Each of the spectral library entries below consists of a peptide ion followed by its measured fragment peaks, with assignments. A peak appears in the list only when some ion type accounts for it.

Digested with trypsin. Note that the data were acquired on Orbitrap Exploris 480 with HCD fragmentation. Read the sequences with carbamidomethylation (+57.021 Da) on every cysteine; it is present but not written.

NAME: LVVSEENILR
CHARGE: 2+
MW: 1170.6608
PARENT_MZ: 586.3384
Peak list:
102.05 <20> imm(E)
175.12 <39> y1
185.16 <78> a2
213.16 <57> b2
288.20 <20> y2
644.37 <11> y5
773.42 <16> y6
860.44 <73> y7
959.52 <100> y8
$$$$
Probability correct: 99%

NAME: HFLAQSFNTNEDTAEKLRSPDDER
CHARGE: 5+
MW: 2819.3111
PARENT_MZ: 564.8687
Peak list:
101.07 <15> imm(Q)
110.07 <12> imm(H)
120.08 <100> imm(F)
188.10 <8> int QS-28
216.10 <13> int QS
285.13 <16> b2
299.16 <8> b5^2
304.16 <40> y2
333.67 <13> b6-18^2
380.21 <7> b3-18
398.22 <15> b3
469.26 <31> b4
472.91 <8> y12^3
558.29 <8> y9^2
592.28 <12> y15^3
597.31 <21> b5
625.96 <20> y16^3
663.97 <22> y17^3
666.34 <23> b6-18
684.34 <23> b6
708.85 <16> y12^2
766.37 <23> y13^2
830.89 <21> y14^2
887.91 <26> y15^2
$$$$
Probability correct: 99%

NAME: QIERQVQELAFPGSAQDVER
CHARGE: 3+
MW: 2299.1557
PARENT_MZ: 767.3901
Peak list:
101.07 <7> a1
102.05 <5> imm(E)
120.08 <24> imm(F)
155.08 <4> int PG
175.12 <5> y1
403.23 <4> y3
433.23 <4> b7-17^2
441.74 <5> b7^2
479.73 <53> y9^2
497.26 <16> b8-18^2
506.26 <43> b8^2
553.27 <14> y10^2
554.29 <7> b9-17^2
562.81 <16> b9^2
589.32 <8> b10-18^2
598.33 <10> b10^2
717.35 <4> y6
737.40 <5> b6-17
754.42 <5> b6
804.39 <7> y7
861.40 <17> y8
865.45 <5> b7-17
882.47 <4> b7
958.46 <100> y9
994.49 <5> b8-17
1011.52 <11> b8
1105.53 <18> y10
1176.57 <10> y11
1195.64 <18> b10
1314.71 <4> a11
1342.71 <18> b11
$$$$
Probability correct: 99%